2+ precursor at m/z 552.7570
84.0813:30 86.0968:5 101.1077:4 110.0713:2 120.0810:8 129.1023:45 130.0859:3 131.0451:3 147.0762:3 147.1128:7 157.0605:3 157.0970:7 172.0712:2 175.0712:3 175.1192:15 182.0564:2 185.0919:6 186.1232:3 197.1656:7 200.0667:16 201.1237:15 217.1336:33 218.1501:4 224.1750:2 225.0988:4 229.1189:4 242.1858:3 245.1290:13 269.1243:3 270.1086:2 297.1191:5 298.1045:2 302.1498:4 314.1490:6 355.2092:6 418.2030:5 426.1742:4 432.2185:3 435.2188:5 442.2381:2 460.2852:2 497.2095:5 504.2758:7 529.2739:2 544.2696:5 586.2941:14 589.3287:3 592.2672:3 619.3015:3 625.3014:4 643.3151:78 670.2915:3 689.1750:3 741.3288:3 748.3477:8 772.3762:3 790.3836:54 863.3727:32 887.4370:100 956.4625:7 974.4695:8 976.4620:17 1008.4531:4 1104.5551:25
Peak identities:
* 147.1128 = y1 +K
* 218.1501 = y2 +A
* 355.2092 = y3 +H
* 442.2381 = y4 +S
* 529.2739 = y5 +S
* 586.2941 = y6 +G
* 643.3151 = y7 +G
* 790.3836 = y8 +F
* 887.4370 = y9 +P
* 974.4695 = y10 +S
* 131.0451 = b1 +(+43.01)-S
* 129.1023 = y1-H2O
* 130.0859 = y1-NH3
* 201.1237 = y2-NH3
* 625.3014 = y7-H2O
* 772.3762 = y8-H2O
* 435.2188 = y9-H2O++
* 956.4625 = y10-H2O
* 200.0667 = b2-H2O
* 297.1191 = b3-H2O
* 147.0762 = internal-SS-CO
* 157.0605 = internal-SS-H2O
* 157.0970 = internal-SP-CO
* 175.0712 = internal-SS
* 185.0919 = internal-SP
* 217.1336 = internal-PF-CO
* 225.0988 = internal-SH
* 245.1290 = internal-PF
* 302.1498 = internal-PFG
* 84.0813 = Imm-K-NH3
* 101.1077 = Imm-K
* 110.0713 = Imm-H
* 120.0810 = Imm-F
Best hit: (+43.01)-SSPFGGSSHAK 90%
Formula: C46H69N15O17 | Precursor mass error: -0.1 ppm | Matched intensity: 72% | Cleavages seen: 10 of 10 | Protein: Small ribosomal subunit protein uS12A (RPS23A, P0CX29) | Residues: 40-50 | Organism: Saccharomyces cerevisiae | Observed mass: 1103.499 Da | Order not fixed by the main ion series: none

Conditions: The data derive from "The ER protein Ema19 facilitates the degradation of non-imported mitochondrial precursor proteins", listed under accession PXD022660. The study's record names Chlamydomonas reinhardtii and Saccharomyces cerevisiae. Experimental condition: material: cell lysate; medium: full medium with 2% glucose; extract: GFP-Trap co-immunoprecipitation, on-bead tryptic digest. Peptides were generated by digestion with trypsin. MS used: Q Exactive HF. Fragments with a clear isotope pattern were recalculated as singly charged ions.